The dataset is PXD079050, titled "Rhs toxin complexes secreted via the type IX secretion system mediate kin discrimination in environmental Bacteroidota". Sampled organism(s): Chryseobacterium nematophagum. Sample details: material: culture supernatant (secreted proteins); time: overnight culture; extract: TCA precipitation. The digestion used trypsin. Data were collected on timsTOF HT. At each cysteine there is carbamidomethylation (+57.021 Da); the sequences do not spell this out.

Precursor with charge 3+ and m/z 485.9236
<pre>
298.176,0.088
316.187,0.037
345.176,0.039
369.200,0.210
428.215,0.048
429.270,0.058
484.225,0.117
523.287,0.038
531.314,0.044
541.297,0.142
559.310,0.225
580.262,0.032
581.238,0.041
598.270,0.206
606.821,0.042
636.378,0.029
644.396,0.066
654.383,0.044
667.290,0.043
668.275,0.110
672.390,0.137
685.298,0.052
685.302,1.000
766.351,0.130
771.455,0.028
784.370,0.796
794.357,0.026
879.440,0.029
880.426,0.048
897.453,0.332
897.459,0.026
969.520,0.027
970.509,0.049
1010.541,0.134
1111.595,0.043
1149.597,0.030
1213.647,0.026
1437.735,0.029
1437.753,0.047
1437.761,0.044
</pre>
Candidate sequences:
#1 DKTTLIVSNDHGR [0.99]
Modifications: none
Monoisotopic mass: 1454.7478 Da
Intensity explained: 91%
Bond coverage: 9 of 12
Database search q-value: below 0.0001
Observed mass: 1454.749 Da
Order not fixed by the main ion series: D1-K2, H11-R13
Labelled peaks: 298.176 (TTL-18 internal), 316.187 (TTL internal), 345.176 (b3), 369.200 (y3), 428.215 (b4-18), 429.270 (TTLI internal), 484.225 (y4), 531.314 (a5), 541.297 (b5-18), 559.310 (b5), 580.262 (y5-18), 581.238 (y5-17), 598.270 (y5), 606.821 (y11^2+), 644.396 (a6), 654.383 (b6-18), 667.290 (y6-18), 668.275 (y6-17), 672.390 (b6), 685.302 (y6), 766.351 (y7-18), 771.455 (b7), 784.370 (y7), 879.440 (y8-18), 880.426 (y8-17), 897.453 (y8), 1010.541 (y9), 1111.595 (y10)